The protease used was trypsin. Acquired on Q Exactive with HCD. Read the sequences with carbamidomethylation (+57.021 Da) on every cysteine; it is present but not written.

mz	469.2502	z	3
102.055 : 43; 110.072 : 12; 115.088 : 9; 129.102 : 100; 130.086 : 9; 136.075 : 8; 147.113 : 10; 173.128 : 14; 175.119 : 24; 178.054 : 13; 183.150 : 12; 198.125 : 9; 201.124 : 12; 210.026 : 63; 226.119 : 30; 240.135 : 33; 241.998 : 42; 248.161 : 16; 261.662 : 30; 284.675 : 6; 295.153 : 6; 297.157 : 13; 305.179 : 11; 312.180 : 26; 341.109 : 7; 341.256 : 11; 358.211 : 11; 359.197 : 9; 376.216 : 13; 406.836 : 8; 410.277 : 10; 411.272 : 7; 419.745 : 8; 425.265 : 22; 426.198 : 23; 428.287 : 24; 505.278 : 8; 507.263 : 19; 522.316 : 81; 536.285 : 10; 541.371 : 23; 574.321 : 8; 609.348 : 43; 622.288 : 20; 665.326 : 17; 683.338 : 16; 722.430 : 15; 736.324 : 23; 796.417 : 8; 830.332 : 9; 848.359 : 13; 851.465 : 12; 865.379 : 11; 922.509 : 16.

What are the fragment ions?
102.055 is imm. E; 129.102 is y1-H2O; 130.086 is y1-NH3; 147.113 is y1; 248.161 is y2; 341.256 is b3; 358.211 is y3-H2O; 359.197 is y3-NH3; 376.216 is y3; 410.277 is b4-H2O; 428.287 is b4; 507.263 is y4; 541.371 is b5; 622.288 is y5; 736.324 is y6; 865.379 is y7

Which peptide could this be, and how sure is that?
KLVSIENDMQTK 99%